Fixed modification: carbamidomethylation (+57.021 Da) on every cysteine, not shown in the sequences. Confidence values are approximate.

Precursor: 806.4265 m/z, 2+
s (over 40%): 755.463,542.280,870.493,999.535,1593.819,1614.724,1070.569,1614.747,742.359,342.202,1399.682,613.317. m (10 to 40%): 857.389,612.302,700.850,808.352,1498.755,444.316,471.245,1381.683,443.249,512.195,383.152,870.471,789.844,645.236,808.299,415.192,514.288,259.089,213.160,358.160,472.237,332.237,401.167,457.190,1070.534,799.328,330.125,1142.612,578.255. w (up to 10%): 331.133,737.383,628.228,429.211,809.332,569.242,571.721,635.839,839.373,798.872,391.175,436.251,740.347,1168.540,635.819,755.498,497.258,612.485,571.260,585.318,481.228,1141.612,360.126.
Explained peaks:
| m/z | ion |
|---|---|
| 444.316 | y4+ |
| 755.463 | y7+ +PDV |
| 870.493 | y8+ +D |
| 999.535 | y9+ +E |
| 1070.569 | y10+ +A |
| 1141.612 | y11+ +A |
| 635.839 | y12++ +E |
| 1399.682 | y13+ +E |
| 1498.755 | y14+ +V |
| 213.160 | b2+ +LV |
| 342.202 | b3+ +E |
| 471.245 | b4+ +E |
| 542.280 | b5+ +A |
| 613.317 | b6+ +A |
| 742.359 | b7+ +E |
| 857.389 | b8+ +D |
| 1168.540 | b11+ +PDV |
| 1381.683 | y13-H2O+ |
| 839.373 | b8-H2O+ |
| 443.249 | a4+ |
| 514.288 | a5+ |
| 358.160 | int. VEE |
| 401.167 | int. EEAA |
Shortlist:
1) LVEEAAEDPDVIAIK, 99%
Modified residues: none; Chemical formula: C71H118N16O26; Monoisotopic mass: 1610.8403 Da; Precursor mass error: -1.2 ppm; Explained intensity: 57%; Backbone bonds with an ion: 9 of 14; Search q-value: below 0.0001; Taxon: Akkermansia muciniphila; Precursor neutral mass: 1610.838 Da

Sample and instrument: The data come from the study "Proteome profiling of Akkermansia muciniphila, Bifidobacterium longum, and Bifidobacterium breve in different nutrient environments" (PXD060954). Species: Akkermansia muciniphila ATCC BAA-835. Experimental condition: strain: ATCC BAA-835; treatment: monoculture; medium: BHI base medium; material: cell pellet; time: 24 h. The protease here was trypsin. Acquisition instrument: timsTOF Pro.